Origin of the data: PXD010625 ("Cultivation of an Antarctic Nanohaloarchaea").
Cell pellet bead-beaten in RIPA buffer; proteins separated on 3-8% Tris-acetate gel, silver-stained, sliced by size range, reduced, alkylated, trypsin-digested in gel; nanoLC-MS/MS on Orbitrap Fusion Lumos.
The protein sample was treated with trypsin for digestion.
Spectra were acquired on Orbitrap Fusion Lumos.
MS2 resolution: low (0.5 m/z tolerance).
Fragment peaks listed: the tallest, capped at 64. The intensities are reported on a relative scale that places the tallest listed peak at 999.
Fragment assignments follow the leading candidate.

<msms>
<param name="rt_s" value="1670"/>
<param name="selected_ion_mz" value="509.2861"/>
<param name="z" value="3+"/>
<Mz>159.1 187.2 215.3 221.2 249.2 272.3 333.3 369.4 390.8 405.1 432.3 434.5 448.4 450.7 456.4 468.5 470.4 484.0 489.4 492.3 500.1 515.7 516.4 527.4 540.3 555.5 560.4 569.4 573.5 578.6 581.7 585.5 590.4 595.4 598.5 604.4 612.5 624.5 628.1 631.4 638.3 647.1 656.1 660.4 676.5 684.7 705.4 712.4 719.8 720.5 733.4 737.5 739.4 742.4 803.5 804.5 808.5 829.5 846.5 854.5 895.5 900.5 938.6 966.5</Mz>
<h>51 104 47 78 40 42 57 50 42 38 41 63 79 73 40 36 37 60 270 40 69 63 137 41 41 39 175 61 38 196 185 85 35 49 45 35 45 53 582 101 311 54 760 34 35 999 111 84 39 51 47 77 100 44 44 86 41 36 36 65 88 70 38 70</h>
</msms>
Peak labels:
mz,ion
333.3,y3+
432.3,y4+
489.4,y5+
560.4,y6+
631.4,y7+
803.5,y8+
900.5,y9+
578.6,y11++
628.1,y12++
684.7,y13++
159.1,b2+
272.3,b3+
527.4,b5+
895.5,b8+
448.4,b8++
966.5,b9+
484.0,b9++
705.4,b7-H2O+
Putative peptide: SALVRVPD(cam)AAGVSAR (medium)